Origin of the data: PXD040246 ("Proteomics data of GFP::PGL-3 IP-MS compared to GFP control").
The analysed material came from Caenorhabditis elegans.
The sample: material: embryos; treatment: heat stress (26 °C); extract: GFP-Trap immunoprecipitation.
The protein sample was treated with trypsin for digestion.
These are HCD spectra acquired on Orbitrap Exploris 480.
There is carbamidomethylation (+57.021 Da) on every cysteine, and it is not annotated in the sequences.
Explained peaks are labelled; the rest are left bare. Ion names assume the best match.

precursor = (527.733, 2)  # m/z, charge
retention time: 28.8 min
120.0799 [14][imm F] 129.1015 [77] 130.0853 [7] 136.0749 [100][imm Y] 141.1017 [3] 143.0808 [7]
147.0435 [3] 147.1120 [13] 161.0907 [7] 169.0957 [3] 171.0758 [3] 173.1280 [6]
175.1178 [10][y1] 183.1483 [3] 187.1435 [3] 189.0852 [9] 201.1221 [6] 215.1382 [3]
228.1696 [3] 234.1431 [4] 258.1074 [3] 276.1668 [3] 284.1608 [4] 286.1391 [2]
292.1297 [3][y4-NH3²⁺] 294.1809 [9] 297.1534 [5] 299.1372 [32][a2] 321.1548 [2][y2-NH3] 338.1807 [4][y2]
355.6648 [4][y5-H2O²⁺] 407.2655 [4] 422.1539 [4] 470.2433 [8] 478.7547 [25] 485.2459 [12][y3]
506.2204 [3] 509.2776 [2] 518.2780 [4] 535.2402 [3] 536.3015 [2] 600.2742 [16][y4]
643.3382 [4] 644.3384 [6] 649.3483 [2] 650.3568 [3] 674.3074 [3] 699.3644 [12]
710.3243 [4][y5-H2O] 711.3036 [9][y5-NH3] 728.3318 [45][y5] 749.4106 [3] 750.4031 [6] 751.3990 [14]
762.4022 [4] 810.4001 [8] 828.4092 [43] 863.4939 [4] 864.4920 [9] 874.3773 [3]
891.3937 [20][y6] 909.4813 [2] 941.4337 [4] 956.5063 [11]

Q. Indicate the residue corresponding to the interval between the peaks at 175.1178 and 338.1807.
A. The difference is 163.0629, which corresponds to tyrosine (Y), residue mass 163.0633.

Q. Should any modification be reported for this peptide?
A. Negative.

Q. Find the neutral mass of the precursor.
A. 1053.451 Da = 2 × (m/z − 1.00728).

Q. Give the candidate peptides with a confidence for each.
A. YYQDFYR - very strong

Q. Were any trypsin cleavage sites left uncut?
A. Zero missed sites.

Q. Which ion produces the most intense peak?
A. For m/z 136.0749, the assignment is imm Y: the immonium ion of tyrosine.

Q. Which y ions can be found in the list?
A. y1, y2, y3, y4, y5 and y6.